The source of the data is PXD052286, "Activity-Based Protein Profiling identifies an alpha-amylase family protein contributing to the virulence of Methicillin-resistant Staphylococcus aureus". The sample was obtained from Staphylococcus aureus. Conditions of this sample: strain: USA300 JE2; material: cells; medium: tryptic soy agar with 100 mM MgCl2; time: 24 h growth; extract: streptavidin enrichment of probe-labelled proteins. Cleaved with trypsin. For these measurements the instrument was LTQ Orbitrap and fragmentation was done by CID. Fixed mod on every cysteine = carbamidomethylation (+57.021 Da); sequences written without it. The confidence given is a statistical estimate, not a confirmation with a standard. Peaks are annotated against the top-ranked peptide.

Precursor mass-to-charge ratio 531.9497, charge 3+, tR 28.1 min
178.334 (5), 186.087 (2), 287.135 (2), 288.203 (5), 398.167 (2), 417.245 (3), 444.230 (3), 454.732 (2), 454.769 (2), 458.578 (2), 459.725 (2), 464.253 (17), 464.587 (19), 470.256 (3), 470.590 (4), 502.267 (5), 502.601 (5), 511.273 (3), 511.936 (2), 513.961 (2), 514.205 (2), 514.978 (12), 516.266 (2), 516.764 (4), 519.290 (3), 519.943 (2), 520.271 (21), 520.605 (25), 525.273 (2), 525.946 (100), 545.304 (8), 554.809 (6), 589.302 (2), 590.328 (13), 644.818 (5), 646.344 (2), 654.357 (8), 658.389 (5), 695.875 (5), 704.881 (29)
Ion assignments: 288.203 y2, 417.245 y3, 545.304 y4, 658.389 y5, 454.769 y7^2, 519.290 y8^2, 554.809 y9^2, 590.328 y10^2, 654.357 y11^2, 704.881 y12^2, 470.256 y12^3, 186.087 b2, 287.135 b3, 525.273 b10^2, 589.302 b11^2, 695.875 y12-H2O^2, 398.167 b4-NH3, 459.725 b9-H2O^2, 516.266 b10-H2O^2, 516.764 b10-NH3^2, 644.818 b12-H2O^2, 525.946 p-H2O^3, 470.590 y12^3 M+1
Interpretation: ANTQAAEHILQEIR, probability 99%
Mods: none
Elemental formula: C67H112N22O23
Monoisotopic mass: 1592.8271 Da
Precursor mass error: +0.1 ppm
Cleavages seen: 10 of 13
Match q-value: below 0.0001
From protein: 3-hydroxy-3-methylglutaryl coenzyme A reductase (mvaA, A0A0D6GTK5)
Organism: Staphylococcus aureus
Neutral mass: 1592.827 Da
Stretches of unproven order: A1-N2, H8-I9, I13-R14